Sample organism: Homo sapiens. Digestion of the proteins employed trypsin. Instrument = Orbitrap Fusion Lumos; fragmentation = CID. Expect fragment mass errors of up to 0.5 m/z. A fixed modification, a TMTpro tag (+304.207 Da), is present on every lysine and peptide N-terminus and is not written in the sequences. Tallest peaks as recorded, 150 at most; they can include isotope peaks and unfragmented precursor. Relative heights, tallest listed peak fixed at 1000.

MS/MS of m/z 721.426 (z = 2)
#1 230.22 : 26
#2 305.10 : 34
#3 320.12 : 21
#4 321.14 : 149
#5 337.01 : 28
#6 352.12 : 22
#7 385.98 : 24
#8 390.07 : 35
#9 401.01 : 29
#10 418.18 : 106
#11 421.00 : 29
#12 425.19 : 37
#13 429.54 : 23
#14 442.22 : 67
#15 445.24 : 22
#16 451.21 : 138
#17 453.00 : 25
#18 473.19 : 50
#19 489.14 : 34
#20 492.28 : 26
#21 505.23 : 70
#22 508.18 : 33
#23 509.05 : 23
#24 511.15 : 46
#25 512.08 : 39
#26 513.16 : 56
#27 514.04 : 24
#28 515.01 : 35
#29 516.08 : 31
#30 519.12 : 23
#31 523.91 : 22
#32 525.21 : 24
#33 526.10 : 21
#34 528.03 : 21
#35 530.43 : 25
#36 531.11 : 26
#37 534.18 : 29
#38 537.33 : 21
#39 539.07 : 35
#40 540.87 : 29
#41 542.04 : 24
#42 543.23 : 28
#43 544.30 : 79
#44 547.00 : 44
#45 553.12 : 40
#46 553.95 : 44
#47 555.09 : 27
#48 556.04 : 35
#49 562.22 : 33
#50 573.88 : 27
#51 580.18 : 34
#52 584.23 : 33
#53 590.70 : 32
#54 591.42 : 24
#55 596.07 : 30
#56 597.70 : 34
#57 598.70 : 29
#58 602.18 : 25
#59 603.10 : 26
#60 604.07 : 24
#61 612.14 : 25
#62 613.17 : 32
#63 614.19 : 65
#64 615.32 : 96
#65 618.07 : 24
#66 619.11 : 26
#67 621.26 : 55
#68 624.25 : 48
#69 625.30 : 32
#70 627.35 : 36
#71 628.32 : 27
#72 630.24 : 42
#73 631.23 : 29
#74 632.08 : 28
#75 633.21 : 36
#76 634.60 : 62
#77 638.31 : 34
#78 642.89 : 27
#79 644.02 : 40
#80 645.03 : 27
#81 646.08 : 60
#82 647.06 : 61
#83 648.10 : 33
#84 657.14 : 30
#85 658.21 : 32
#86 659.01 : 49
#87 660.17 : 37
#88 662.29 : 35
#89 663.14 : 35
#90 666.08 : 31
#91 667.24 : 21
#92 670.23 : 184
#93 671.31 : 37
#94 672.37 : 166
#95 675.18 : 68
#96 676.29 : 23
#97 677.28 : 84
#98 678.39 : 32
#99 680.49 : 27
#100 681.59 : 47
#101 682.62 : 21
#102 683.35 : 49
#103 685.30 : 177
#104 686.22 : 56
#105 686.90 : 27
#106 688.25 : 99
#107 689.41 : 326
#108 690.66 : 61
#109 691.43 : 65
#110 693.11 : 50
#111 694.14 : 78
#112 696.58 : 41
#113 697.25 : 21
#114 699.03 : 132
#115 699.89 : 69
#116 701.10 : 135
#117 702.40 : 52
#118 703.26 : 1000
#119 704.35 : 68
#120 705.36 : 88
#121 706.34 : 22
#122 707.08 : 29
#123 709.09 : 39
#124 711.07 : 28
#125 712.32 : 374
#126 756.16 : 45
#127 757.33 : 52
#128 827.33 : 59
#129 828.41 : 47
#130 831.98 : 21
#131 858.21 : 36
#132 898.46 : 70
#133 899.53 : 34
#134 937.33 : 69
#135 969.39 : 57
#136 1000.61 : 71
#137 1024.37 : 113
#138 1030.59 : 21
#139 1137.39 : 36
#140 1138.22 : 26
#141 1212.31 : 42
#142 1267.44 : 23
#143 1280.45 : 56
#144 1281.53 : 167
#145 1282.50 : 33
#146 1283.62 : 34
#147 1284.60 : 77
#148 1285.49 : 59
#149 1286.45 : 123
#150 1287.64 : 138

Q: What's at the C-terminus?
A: R (arginine).

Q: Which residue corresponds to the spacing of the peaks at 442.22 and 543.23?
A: Difference 101.01, in line with threonine (T) (residue mass 101.05).

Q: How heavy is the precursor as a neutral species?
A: 1440.837 Da, found by subtracting 1.00728 from the m/z and multiplying the difference by 2.

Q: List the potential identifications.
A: PAAAAAAATPAVR (prob. 99%)

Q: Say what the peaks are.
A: y4-NH3 (425.19), y4 (442.22), a2 (445.24), b2 (473.19), y5 (543.23), b3 (544.30), b4 (615.32), y7 (685.30), precursor-H2O^2 (712.32), b6 (757.33), y10 (898.46), b9 (1000.61)

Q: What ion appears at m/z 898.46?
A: At m/z 898.46: y10, corresponding to the last 10 residues (AAAAATPAVR), charge 1+.

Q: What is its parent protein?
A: Polyadenylate-binding protein 1 (PABPC1, P11940), residues 494 to 506.